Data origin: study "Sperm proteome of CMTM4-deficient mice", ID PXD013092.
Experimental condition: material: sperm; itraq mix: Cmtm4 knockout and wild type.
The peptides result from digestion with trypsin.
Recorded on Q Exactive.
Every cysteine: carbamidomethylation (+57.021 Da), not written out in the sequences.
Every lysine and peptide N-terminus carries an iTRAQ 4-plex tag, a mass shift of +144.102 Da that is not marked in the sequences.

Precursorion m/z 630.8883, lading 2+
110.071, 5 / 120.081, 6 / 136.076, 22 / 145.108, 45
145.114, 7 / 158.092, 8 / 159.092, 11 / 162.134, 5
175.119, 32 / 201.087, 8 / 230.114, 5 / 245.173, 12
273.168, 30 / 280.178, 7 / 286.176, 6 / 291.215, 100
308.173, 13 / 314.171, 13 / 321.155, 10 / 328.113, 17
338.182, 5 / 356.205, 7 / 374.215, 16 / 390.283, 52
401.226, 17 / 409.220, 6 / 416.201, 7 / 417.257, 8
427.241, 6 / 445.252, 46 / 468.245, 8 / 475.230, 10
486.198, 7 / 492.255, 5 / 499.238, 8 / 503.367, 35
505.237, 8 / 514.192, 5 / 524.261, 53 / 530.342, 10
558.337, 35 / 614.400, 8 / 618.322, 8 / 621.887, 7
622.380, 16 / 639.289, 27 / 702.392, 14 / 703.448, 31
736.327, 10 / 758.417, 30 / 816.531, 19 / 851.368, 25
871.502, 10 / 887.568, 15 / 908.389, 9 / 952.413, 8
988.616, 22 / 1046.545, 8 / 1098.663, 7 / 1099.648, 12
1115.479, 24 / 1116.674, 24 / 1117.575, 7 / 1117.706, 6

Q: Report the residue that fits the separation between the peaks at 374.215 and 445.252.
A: It works out to 71.037, which fits alanine (A) (residue mass 71.037).

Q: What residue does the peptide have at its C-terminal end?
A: The residue is lysine (K).

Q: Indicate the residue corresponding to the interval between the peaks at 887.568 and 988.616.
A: The spacing of 101.048 matches threonine (T), whose residue mass is 101.048.

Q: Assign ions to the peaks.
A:
y1: 291.215
y2: 390.283
y3: 503.367
y5: 703.448
y6: 816.531
y7: 887.568
y8: 988.616
b1: 273.168
b2: 374.215
b3: 445.252
b4: 558.337
b6: 758.417
b7: 871.502
y4-H2O: 614.400
b2-H2O: 356.205
b3-H2O: 427.241
a1: 245.173
a3: 417.257
a4: 530.342
p-H2O²⁺: 621.887
p-NH3²⁺: 622.380
internal AE: 201.087
internal TAL: 286.176
internal LAE: 314.171
intact tag: 145.108

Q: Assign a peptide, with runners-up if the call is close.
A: QTALAELVK
Posterior probability: 0.99

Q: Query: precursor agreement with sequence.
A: The calculated value is m/z 630.8919, and the resulting error is -5.7 ppm.

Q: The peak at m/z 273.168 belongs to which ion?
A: For m/z 273.168, the assignment is b1: the first residue (Q), charge 1+.